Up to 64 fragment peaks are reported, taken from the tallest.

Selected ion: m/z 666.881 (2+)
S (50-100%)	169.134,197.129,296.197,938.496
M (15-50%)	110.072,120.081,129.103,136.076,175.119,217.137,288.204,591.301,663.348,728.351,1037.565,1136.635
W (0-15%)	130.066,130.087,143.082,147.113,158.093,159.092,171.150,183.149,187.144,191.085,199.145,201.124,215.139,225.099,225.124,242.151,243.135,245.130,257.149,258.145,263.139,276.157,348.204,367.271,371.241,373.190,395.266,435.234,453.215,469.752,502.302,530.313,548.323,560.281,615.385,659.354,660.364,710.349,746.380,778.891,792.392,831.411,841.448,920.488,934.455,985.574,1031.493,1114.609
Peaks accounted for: b(2) 197.13, y(8) 938.50, b(3) 296.20, a(2) 169.13, imm(H) 110.07, y(9) 1037.57, y(10) 1136.64, y(1)-H2O 129.10, int(PLHSLD) 663.35, y(5) 591.30, y(1) 147.11, a(4) 367.27, y(2)-H2O 258.15, y(8)-H2O 920.49, y(8)++ 469.75, int(VV-CO) 171.15, b(4) 395.27, y(1)-NH3 130.09, y(2) 276.16, int(PLH) 348.20, int(VV) 199.15, int(PLHS) 435.23, y(7) 841.45, y(6)-H2O 710.35, int(SL) 201.12, int(HS) 225.10, int(PLHSL) 548.32
Best hit: PVVVPLHSLDEK (prob. 99%)
Modifications: none | Elemental formula: C61H101N15O18 | Matched intensity: 64% | Bond coverage: 7 of 11 | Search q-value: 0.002 | Source protein: ATP-dependent clpX-like chaperone, mitochondrial (CLPX, O76031) | Precursor neutral mass: 1331.747 Da | Cleavage: one end was not made by the enzyme | Stretches of unproven order: P1-V2, L6-H7, S8-D10

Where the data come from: The material is from Homo sapiens. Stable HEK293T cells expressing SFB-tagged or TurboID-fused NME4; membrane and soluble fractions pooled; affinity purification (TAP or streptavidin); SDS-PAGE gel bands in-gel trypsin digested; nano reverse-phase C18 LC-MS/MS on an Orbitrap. Sample details: strain: HEK293T; material: cells; treatment: bait: NME4. The digesting enzyme was trypsin. Fragmentation by HCD; spectra measured on Q Exactive HF.